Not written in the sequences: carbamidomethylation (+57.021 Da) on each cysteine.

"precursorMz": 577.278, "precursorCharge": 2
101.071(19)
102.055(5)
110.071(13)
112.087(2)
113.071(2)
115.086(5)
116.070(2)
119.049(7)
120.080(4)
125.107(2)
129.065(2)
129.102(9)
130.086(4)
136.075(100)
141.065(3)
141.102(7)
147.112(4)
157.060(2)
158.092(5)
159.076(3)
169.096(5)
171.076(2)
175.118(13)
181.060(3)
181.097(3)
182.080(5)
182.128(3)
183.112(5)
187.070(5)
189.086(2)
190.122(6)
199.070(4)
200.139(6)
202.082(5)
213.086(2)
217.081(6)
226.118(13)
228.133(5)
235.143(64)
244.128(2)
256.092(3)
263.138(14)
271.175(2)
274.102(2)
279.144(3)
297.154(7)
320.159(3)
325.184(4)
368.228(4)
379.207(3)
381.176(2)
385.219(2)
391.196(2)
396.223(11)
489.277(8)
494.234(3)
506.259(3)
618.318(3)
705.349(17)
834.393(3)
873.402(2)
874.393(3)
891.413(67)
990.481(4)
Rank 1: YVGESESNIR
Match confidence: 99%
Other possibilities: none
Formula: C48H76N14O19 | Backbone bonds with an ion: 7 of 9 | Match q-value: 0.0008 | Protein match: Vesicle-fusing ATPase (Bma-nsf-1, A0A0K0IYW6) | Protein positions: 301-310 | Residues the ladder does not order: S7-I9
Peak identities: 102.055 = immonium E; 112.087 = immonium R-NH3; 136.075 = immonium Y; 158.092 = y1-NH3; 159.076 = internal GE-CO; 175.118 = y1; 187.070 = internal GE; 189.086 = internal ES-CO; 199.070 = internal ES-H2O; 200.139 = internal NI-CO; 202.082 = internal SN; 217.081 = internal ES; 228.133 = internal NI; 235.143 = a2; 256.092 = internal GES-H2O; 263.138 = b2; 271.175 = y2-NH3; 274.102 = internal GES; 320.159 = b3; 385.219 = y3-NH3; 489.277 = y4; 618.318 = y5; 705.349 = y6; 834.393 = y7; 873.402 = y8-H2O; 874.393 = y8-NH3; 891.413 = y8; 990.481 = y9

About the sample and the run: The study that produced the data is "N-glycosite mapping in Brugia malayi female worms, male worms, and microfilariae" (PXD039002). Organism: Brugia malayi. Recorded for this sample: material: microfilariae; time: microfilariae; treatment: PNGase F deglycosylation in 18O water; extract: total tryptic peptides (no enrichment). Proteins were proteolysed with trypsin. How were the spectra acquired? On Q Exactive, using HCD.